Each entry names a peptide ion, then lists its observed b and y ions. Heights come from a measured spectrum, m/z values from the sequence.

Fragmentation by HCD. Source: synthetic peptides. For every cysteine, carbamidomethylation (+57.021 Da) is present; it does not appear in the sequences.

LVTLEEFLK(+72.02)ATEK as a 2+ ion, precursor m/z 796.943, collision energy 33
peak 147.113 20 = y1
peak 213.160 95 = b2
peak 276.155 11 = y2
peak 314.207 65 = b3
peak 377.203 39 = y3
peak 427.292 5 = b4
peak 448.240 72 = y4
peak 556.334 3 = b5
peak 648.356 82 = y5
peak 685.377 2 = b6
peak 761.440 48 = y6
peak 832.445 7 = b7
peak 908.509 64 = y7
peak 1037.551 74 = y8
peak 1166.594 100 = y9
peak 1279.678 36 = y10
peak 1380.726 69 = y11
peak 1479.794 3 = y12

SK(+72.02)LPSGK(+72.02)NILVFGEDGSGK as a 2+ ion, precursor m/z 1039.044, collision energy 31
peak 147.113 8 = y1
peak 204.134 3 = y2
peak 288.155 100 = b2
peak 291.166 2 = y3
peak 348.188 12 = y4
peak 401.239 43 = b3
peak 463.215 8 = y5
peak 498.292 1 = b4
peak 561.295 3 = y11++
peak 585.324 1 = b5
peak 592.257 4 = y6
peak 642.346 3 = b6
peak 649.279 22 = y7
peak 714.909 1 = b12++
peak 718.375 2 = y13++
peak 796.347 40 = y8
peak 838.928 56 = y16++
peak 842.462 1 = b7
peak 895.470 46 = y17++
peak 956.505 1 = b8
peak 995.528 6 = y18++
peak 1008.500 24 = y10
peak 1069.589 5 = b9
peak 1121.584 4 = y11
peak 1182.673 2 = b10
peak 1235.627 8 = y12
peak 1281.741 1 = b11
peak 1435.743 1 = y13
peak 1492.764 2 = y14
peak 1579.796 1 = y15
peak 1676.849 29 = y16
peak 1789.933 1 = y17

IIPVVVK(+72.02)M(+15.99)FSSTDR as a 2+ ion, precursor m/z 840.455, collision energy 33
peak 175.119 96 = y1
peak 227.175 34 = b2
peak 290.146 9 = y2
peak 324.228 8 = b3
peak 391.194 20 = y3
peak 478.226 33 = y4
peak 530.242 8 = y8++
peak 558.330 25 = b9++
peak 565.258 48 = y5
peak 695.886 17 = b12++
peak 712.326 54 = y6
peak 727.371 34 = y12++
peak 859.361 67 = y7
peak 1059.478 80 = y8
peak 1158.546 100 = y9
peak 1257.614 82 = y10
peak 1356.683 12 = y11
peak 1453.736 59 = y12

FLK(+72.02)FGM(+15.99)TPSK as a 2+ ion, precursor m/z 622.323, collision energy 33
peak 147.113 17 = y1
peak 234.145 5 = y2
peak 261.160 16 = b2
peak 331.198 50 = y3
peak 432.245 11 = y4
peak 461.276 44 = b3
peak 492.247 24 = y8++
peak 548.789 6 = y9++
peak 579.281 3 = y5
peak 636.302 58 = y6
peak 783.371 100 = y7
peak 983.487 54 = y8
peak 1096.571 3 = y9

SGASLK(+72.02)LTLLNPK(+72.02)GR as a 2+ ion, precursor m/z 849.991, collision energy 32
peak 145.061 5 = b2
peak 175.119 9 = y1
peak 216.098 9 = b3
peak 232.140 10 = y2
peak 303.130 15 = b4
peak 416.214 9 = b5
peak 472.277 1 = b9++
peak 529.309 43 = y4
peak 616.330 11 = b6
peak 642.388 1 = y10++
peak 643.352 48 = y5
peak 729.414 6 = b7
peak 756.436 45 = y6
peak 806.475 1 = y14++
peak 830.462 6 = b8
peak 869.520 27 = y7
peak 943.546 1 = b9
peak 970.568 100 = y8
peak 1056.630 1 = b10
peak 1083.652 69 = y9
peak 1170.673 1 = b11
peak 1283.768 31 = y10
peak 1396.852 5 = y11
peak 1483.884 3 = y12
peak 1554.921 1 = y13

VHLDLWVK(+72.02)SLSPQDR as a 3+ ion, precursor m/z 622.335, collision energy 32
peak 175.119 100 = y1
peak 233.126 3 = b4++
peak 237.135 18 = b2
peak 290.146 15 = y2
peak 301.648 9 = y5++
peak 350.219 12 = b3
peak 418.204 17 = y3
peak 432.242 9 = b7++
peak 465.246 30 = b4
peak 501.764 2 = y8++
peak 515.257 80 = y4
peak 532.300 9 = b8++
peak 578.330 39 = b5
peak 602.289 98 = y5
peak 632.358 20 = b10++
peak 675.874 9 = b11++
peak 715.373 43 = y6
peak 758.394 14 = y12++
peak 764.409 36 = b6
peak 788.430 2 = b13++
peak 802.405 64 = y7
peak 863.477 41 = b7
peak 1002.521 30 = y8
peak 1063.594 9 = b8
peak 1101.590 7 = y9

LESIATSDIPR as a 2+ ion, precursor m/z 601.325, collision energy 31
peak 175.119 59 = y1
peak 243.134 82 = b2
peak 272.172 33 = y2
peak 330.166 42 = b3
peak 380.203 6 = y7++
peak 385.256 31 = y3
peak 443.250 5 = b4
peak 480.261 1 = y9++
peak 500.283 23 = y4
peak 514.287 2 = b5
peak 544.783 2 = y10++
peak 587.315 21 = y5
peak 615.335 1 = b6
peak 688.362 52 = y6
peak 759.400 100 = y7
peak 817.394 1 = b8
peak 872.484 27 = y8
peak 930.478 1 = b9
peak 959.516 74 = y9
peak 1088.558 12 = y10